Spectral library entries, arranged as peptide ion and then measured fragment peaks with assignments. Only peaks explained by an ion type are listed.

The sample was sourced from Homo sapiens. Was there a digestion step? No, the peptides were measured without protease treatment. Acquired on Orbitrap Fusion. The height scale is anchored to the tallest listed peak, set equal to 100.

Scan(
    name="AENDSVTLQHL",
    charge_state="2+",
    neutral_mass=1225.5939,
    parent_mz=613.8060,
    peakList={101.071: (4, "imm(Q)"), 102.055: (20, "imm(E)"), 110.071: (14, "imm(H)"), 173.092: (100, "a2"), 201.087: (44, "b2"), 269.161: (93, "y2"), 288.156: (6, "int. SVT"), 297.176: (7, "y5-H2O(2+)"), 379.210: (32, "y3-H2O"), 380.193: (40, "y3-NH3"), 397.220: (12, "y3"), 611.353: (79, "y5"), 710.419: (36, "y6"), 797.457: (52, "y7"), 912.478: (15, "y8"), 1026.521: (36, "y9")}
)
Confidence: 0.99